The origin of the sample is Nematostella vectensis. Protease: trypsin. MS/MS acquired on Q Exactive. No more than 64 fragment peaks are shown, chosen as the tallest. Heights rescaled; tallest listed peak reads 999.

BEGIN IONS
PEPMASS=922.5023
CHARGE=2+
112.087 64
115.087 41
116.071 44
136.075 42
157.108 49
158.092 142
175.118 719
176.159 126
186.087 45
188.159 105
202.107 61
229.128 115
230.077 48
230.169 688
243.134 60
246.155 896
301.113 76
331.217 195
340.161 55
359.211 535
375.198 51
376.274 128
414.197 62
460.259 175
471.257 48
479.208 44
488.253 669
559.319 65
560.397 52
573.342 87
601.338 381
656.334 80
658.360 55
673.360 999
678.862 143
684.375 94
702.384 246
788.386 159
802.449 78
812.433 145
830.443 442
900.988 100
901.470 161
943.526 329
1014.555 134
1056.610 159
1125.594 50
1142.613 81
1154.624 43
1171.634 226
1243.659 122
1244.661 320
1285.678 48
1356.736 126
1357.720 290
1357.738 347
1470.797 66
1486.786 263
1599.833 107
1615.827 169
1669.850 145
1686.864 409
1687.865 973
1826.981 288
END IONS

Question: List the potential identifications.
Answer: [+229.1629]-EELTQLIDNALEAR
How sure: 99%
Not ruled out: none in contention

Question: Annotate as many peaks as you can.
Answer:
673.360: y6+
246.155: y2+
175.118: y1+
230.169: intact tag
488.253: b2+
359.211: b1+
830.443: b5+
601.338: b3+
943.526: b6+
702.384: b4+
1171.634: b8+
331.217: a1+
460.259: a2+
901.470: y8+
1056.610: b7+
788.386: y7+
812.433: b5-H2O+
158.092: y1-NH3+
1014.555: y9+
1243.659: y11+
229.128: y2-NH3+
684.375: b4-H2O+
573.342: a3+
1142.613: y10+
656.334: y6-NH3+
802.449: a5+
301.113: int DNA
559.319: y5+
112.087: Imm-R-NH3
414.197: int IDNA
243.134: int EL
375.198: y3+
1125.594: y10-NH3+
157.108: y1-H2O+
1285.678: b9+
230.077: int DN
471.257: y4-NH3+
186.087: int NA

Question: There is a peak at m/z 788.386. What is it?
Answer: The peak at m/z 788.386 is assigned to y7+, which represents the last 7 residues (DNALEAR), charge 1+.

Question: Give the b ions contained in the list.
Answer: b1, b2, b3, b4, b5, b6, b7, b8 and b9.

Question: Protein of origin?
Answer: Dihydroorotate dehydrogenase (quinone), mitochondrial (NEMVEDRAFT_v1g171857, A7SLG1), residues 226 to 239.